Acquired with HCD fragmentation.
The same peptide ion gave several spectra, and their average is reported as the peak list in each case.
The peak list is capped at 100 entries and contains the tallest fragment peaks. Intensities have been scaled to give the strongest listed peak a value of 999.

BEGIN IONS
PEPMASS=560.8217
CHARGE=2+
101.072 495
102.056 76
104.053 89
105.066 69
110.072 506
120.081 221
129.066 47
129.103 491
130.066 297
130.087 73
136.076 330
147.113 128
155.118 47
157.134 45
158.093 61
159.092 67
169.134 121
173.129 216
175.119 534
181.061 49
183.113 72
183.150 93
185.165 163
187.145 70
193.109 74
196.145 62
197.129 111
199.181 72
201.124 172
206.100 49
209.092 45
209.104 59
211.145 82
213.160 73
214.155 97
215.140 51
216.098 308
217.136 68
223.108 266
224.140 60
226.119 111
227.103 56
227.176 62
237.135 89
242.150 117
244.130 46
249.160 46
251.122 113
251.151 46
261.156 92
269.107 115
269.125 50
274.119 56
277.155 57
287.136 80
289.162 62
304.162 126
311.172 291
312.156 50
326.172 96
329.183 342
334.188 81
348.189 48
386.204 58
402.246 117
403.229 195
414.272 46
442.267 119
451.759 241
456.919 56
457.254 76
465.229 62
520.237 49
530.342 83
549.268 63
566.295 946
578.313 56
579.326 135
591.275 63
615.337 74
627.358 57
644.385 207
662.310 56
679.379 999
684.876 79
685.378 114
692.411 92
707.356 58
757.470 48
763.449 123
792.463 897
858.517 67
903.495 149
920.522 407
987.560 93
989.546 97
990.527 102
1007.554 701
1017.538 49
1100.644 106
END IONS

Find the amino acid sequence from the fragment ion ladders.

A precursor at m/z 560.8217 with charge 2+ means a neutral mass of 1119.629 Da.

In the y series, reading runs from the C-terminus and begins at water plus a proton (19.018):
y1 175.119: +156.101 = R
y2 304.162: +129.043 = E
y3 403.229: +99.067 = V
y4 566.295: +163.066 = Y
y5 679.379: +113.084 = L/I
y6 792.463: +113.084 = L/I
y7 920.522: +128.059 = Q
y8 1007.554: +87.032 = S
Interval from the last y ion to the full peptide (MH+): 113.08 = L/I

b ladder, read from the N-terminal end, beginning with a proton (1.007):
b2 201.124: +200.117 = tentatively L/I + S, or T + V, order unknown
b3 329.183: +128.059 = Q
b4 442.267: +113.084 = L/I

Matched to ISQLIYVER, 1119.629 Da calc. Note that the steps do not separate L from I.

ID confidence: confident
Peak annotations: 175.119: y1; 304.162: y2; 403.229: y3; 566.295: y4; 679.379: y5; 792.463: y6; 920.522: y7; 1007.554: y8; 201.124: b2; 329.183: b3; 442.267: b4; 158.093: y1-NH3; 287.136: y2-NH3; 386.204: y3-NH3; 549.268: y4-NH3; 903.495: y7-NH3; 451.759: y7-H2O(2+); 989.546: y8-H2O; 990.527: y8-NH3; 183.113: b2-H2O; 311.172: b3-H2O; 312.156: b3-NH3; 173.129: a2; 414.272: a4; 199.181: int. LI-CO; 214.155: int. QL-CO; 216.098: int. SQ; 227.176: int. LI; 242.150: int. QL; 249.160: int. IY-CO; 277.155: int. IY; 101.072: imm(Q); 102.056: imm(E); 136.076: imm(Y)